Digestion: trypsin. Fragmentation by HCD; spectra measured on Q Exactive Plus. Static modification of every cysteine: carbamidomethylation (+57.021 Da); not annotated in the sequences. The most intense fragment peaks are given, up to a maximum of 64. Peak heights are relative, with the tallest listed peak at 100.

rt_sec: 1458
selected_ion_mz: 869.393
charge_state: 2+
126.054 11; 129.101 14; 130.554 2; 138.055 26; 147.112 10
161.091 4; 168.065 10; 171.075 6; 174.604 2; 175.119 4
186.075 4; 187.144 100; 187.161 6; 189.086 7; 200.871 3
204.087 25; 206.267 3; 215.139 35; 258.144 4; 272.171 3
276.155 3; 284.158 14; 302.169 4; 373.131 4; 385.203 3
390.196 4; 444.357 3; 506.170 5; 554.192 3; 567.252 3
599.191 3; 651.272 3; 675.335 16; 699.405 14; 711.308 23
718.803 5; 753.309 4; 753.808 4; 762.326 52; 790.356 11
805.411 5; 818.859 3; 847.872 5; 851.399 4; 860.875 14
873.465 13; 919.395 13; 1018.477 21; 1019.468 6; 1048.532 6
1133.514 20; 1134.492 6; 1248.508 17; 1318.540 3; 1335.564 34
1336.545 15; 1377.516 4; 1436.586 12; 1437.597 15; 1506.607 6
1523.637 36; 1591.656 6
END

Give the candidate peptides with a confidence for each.
TLSTSDDVEDRENEK (prob. 99%)

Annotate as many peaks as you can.
y1-H2O at 129.101 | y1 at 147.112 | ST-CO internal at 161.091 | ST-H2O internal at 171.075 | a2 at 187.144 | ST internal at 189.086 | b2 at 215.139 | y2-H2O at 258.144 | y2 at 276.155 | b3-H2O at 284.158 | b3 at 302.169 | ENE internal at 373.131 | b4-H2O at 385.203 | y3 at 390.196 | y9++ at 567.252 | y5 at 675.335 | y12++ at 718.803 | y13-H2O++ at 753.309 | y13-NH3++ at 753.808 | y13++ at 762.326 | y6 at 790.356 | y14++ at 818.859 | p-NH3++ at 860.875 | y7 at 919.395 | y8 at 1018.477 | y9 at 1133.514 | y10 at 1248.508 | y11-NH3 at 1318.540 | y11 at 1335.564 | y12 at 1436.586 | y12 M+1 at 1437.597 | y13-NH3 at 1506.607 | y13 at 1523.637 | b14 at 1591.656

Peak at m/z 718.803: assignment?
That's y12++ at m/z 718.803, in other words the last 12 residues (TSDDVEDRENEK), charge 2+.

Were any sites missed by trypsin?
Cleavage did not occur after R11; the total is 1.